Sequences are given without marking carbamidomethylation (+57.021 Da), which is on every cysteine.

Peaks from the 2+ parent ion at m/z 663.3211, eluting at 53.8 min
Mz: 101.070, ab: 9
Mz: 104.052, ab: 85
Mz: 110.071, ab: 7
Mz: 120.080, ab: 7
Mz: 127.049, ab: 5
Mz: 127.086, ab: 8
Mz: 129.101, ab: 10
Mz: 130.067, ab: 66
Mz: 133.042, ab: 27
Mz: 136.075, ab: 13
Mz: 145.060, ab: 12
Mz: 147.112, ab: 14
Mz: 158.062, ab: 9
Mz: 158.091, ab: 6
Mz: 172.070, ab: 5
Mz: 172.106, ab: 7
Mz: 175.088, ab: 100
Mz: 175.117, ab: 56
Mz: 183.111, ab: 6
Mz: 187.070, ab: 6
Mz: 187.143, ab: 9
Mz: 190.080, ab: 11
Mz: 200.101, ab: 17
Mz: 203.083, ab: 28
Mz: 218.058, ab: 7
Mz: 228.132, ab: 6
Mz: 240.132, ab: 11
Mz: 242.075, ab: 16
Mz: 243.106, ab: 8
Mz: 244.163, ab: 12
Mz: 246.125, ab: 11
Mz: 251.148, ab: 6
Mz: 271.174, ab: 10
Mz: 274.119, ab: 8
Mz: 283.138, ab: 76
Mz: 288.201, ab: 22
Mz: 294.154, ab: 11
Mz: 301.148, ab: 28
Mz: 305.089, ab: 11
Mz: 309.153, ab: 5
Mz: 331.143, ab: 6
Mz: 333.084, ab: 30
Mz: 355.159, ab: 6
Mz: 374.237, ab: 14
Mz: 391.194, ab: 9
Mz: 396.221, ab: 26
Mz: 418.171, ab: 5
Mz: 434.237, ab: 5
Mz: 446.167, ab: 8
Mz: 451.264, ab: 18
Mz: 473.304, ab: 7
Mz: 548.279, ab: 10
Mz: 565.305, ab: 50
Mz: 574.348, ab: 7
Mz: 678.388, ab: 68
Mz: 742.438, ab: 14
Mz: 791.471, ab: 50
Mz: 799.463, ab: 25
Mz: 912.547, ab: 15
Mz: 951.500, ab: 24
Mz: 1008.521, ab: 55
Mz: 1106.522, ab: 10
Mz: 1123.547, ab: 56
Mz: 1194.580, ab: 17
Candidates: {"MAN[+0.9840]GCLLNYLR": "99%"}
Formula: C56H92N16O17S2
Calculated monoisotopic mass: 1324.6268 Da
Error: +0.7 ppm
Explained intensity: 61%
Source protein: Tyrosine-protein kinase BTK (BTK, Q06187)
Protein positions: 477-487
Observed mass: 1324.628 Da
Assigned peaks:
Mz: 101.070, ab: 9, assignment: ?
Mz: 104.052, ab: 85, assignment: M immonium
Mz: 110.071, ab: 7, assignment: ?
Mz: 120.080, ab: 7, assignment: ?
Mz: 127.049, ab: 5, assignment: ?
Mz: 127.086, ab: 8, assignment: ?
Mz: 129.101, ab: 10, assignment: ?
Mz: 130.067, ab: 66, assignment: ?
Mz: 133.042, ab: 27, assignment: C(cam) immonium
Mz: 136.075, ab: 13, assignment: Y immonium
Mz: 145.060, ab: 12, assignment: ?
Mz: 147.112, ab: 14, assignment: ?
Mz: 158.062, ab: 9, assignment: ?
Mz: 158.091, ab: 6, assignment: y1-NH3
Mz: 172.070, ab: 5, assignment: ?
Mz: 172.106, ab: 7, assignment: ?
Mz: 175.088, ab: 100, assignment: a2
Mz: 175.117, ab: 56, assignment: y1
Mz: 183.111, ab: 6, assignment: ?
Mz: 187.070, ab: 6, assignment: internal AN[+0.9840]
Mz: 187.143, ab: 9, assignment: ?
Mz: 190.080, ab: 11, assignment: ?
Mz: 200.101, ab: 17, assignment: ?
Mz: 203.083, ab: 28, assignment: b2
Mz: 218.058, ab: 7, assignment: internal GC
Mz: 228.132, ab: 6, assignment: internal LN
Mz: 240.132, ab: 11, assignment: ?
Mz: 242.075, ab: 16, assignment: ?
Mz: 243.106, ab: 8, assignment: ?
Mz: 244.163, ab: 12, assignment: ?
Mz: 246.125, ab: 11, assignment: internal CL-CO
Mz: 251.148, ab: 6, assignment: ?
Mz: 271.174, ab: 10, assignment: y2-NH3
Mz: 274.119, ab: 8, assignment: internal CL
Mz: 283.138, ab: 76, assignment: ?
Mz: 288.201, ab: 22, assignment: y2
Mz: 294.154, ab: 11, assignment: ?
Mz: 301.148, ab: 28, assignment: ?
Mz: 305.089, ab: 11, assignment: ?
Mz: 309.153, ab: 5, assignment: ?
Mz: 331.143, ab: 6, assignment: internal GCL
Mz: 333.084, ab: 30, assignment: internal N[+0.9840]GC
Mz: 355.159, ab: 6, assignment: ?
Mz: 374.237, ab: 14, assignment: ?
Mz: 391.194, ab: 9, assignment: internal LNY
Mz: 396.221, ab: 26, assignment: ?
Mz: 418.171, ab: 5, assignment: ?
Mz: 434.237, ab: 5, assignment: y3-NH3
Mz: 446.167, ab: 8, assignment: internal N[+0.9840]GCL
Mz: 451.264, ab: 18, assignment: y3
Mz: 473.304, ab: 7, assignment: ?
Mz: 548.279, ab: 10, assignment: y4-NH3
Mz: 565.305, ab: 50, assignment: y4
Mz: 574.348, ab: 7, assignment: ?
Mz: 678.388, ab: 68, assignment: y5
Mz: 742.438, ab: 14, assignment: ?
Mz: 791.471, ab: 50, assignment: y6
Mz: 799.463, ab: 25, assignment: ?
Mz: 912.547, ab: 15, assignment: ?
Mz: 951.500, ab: 24, assignment: y7
Mz: 1008.521, ab: 55, assignment: y8
Mz: 1106.522, ab: 10, assignment: y9-NH3
Mz: 1123.547, ab: 56, assignment: y9
Mz: 1194.580, ab: 17, assignment: y10

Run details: The sample was sourced from Homo sapiens. Sample details: clinical group: histologically normal; time: adult; material: platelets; extract: basic reversed-phase peptide fractionation; method: basic reversed-phase fractionation, LTQ Orbitrap Velos; fraction: 17. Dissociation method: HCD.